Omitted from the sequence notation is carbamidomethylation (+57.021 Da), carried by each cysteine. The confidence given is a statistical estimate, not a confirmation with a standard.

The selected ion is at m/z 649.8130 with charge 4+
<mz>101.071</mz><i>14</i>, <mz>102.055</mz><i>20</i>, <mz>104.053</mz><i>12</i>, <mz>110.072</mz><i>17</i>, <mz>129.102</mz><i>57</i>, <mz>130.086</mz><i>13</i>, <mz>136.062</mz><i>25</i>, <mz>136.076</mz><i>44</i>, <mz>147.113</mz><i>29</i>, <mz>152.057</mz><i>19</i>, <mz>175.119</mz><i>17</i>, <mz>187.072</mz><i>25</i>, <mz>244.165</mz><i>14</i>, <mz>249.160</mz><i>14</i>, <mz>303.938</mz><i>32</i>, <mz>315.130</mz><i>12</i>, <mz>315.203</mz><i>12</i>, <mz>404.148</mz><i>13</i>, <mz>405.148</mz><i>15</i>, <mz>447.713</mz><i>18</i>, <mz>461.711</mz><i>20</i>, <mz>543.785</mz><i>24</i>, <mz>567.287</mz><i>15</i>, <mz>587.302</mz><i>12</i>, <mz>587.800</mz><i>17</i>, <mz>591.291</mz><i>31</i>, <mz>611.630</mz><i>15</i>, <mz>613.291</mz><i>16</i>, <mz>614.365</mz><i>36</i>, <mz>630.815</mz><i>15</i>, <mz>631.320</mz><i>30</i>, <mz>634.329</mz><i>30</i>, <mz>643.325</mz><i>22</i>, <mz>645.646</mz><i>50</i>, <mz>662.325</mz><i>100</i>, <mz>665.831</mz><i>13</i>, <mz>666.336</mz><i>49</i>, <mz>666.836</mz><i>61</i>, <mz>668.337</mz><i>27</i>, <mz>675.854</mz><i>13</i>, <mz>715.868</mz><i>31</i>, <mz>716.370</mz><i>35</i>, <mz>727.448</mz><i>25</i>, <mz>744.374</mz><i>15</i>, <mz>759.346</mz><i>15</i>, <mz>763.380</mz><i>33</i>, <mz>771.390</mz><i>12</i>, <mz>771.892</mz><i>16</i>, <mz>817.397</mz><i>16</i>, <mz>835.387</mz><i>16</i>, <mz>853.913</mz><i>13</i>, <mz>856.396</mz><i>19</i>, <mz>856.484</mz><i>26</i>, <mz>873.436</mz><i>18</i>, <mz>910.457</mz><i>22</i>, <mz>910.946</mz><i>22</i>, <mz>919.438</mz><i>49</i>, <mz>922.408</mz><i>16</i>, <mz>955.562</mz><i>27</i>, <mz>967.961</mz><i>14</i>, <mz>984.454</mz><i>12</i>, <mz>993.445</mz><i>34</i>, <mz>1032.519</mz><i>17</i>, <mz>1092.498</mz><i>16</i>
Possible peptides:
1. REAAYAPPASGNQNHPGMYPVSGPK (prob. 90%)
PTMs: none
Monoisotopic mass: 2595.2289 Da
Precursor mass error: -2.3 ppm
Share of listed intensity explained: 35%
Bond coverage: 7 of 24
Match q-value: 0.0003
Protein: Lipoma-preferred partner homolog (Lpp, Q8BFW7)
Residues: 329-353
Protein's organism: Mus musculus
Neutral mass: 2595.223 Da
Residues the ladder does not order: R1-Y5, P8-A9, S10-H15, P16-G23
Peaks accounted for: 147.113: y1 +K, 244.165: y2 +P, 1032.519: y10, 835.387: y16(2+), 919.438: y18(2+) +PA, 613.291: y18(3+), 967.961: y19(2+) +P, 645.646: y19(3+), 591.291: b5, 662.325: b6 +A, 129.102: y1-H2O, 130.086: y1-NH3, 634.329: a6, 101.071: imm. Q, 102.055: imm. E, 104.053: imm. M, 110.072: imm. H, 136.076: imm. Y
Probably mixed in: KLENCNYAVELGKNPAK (3+, m/z 650.01): 315.203: y3, 614.365: y6, 727.448: y7, 759.346: b6, 856.484: y8, 922.408: b7, 955.562: y9, 993.445: b8

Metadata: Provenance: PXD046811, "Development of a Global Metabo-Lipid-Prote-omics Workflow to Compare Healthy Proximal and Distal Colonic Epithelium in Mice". The sample under study is from Mus musculus. Experimental condition: genotype: wild type; health: healthy. Peptides were produced with trypsin as the protease. Precursors were fragmented using HCD; instrument: Q Exactive HF-X.